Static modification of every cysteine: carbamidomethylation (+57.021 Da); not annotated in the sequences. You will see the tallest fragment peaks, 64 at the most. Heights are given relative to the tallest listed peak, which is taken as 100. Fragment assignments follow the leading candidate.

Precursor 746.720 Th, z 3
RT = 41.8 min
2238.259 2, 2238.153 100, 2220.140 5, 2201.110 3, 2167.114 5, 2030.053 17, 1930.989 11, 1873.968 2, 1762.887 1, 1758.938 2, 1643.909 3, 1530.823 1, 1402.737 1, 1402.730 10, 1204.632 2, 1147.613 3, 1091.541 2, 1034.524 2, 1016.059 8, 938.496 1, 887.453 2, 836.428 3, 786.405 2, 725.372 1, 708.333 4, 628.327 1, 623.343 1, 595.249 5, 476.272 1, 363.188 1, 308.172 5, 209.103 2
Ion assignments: y3 363.188, y4 476.272, y5 623.343, y6 786.405, y7 887.453, y9 1091.541, y12 1402.730, y13 1530.823, y14 1643.909, y15 1758.938, y16 1873.968, y17 1930.989, y18 2030.053, y19 2167.114, b2 209.103, b3 308.172, b6 595.249, b7 708.333, b8 836.428, b10 1034.524, b11 1147.613, b12 1204.632, b16 1762.887, b17 2+ 938.496, parent 2238.153
Leading candidate: AHVGN(deam)DIKPTLGFTYFLTDK (98%)
Calculated mass: 2237.1368 Da; Share of listed intensity explained: 90%; Source protein: OmpW family outer membrane cation channel (ompW, A0A0H3C811); Protein positions: 61-80; Species: Caulobacter vibrioides; Observed mass: 2237.138 Da; Stretches of unproven order: P9-T10, T18-K20

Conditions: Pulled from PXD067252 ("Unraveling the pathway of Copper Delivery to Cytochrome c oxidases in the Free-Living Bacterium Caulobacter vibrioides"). The biological material was derived from Caulobacter vibrioides NA1000. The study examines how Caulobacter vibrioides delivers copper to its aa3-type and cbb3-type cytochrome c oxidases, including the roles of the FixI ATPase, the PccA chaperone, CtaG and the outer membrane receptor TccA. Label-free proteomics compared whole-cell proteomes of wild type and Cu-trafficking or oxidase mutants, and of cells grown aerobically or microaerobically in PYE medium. Experimental condition: strain: NA1000; material: whole cells. The digestion used trypsin. The instrument was timsTOF Pro.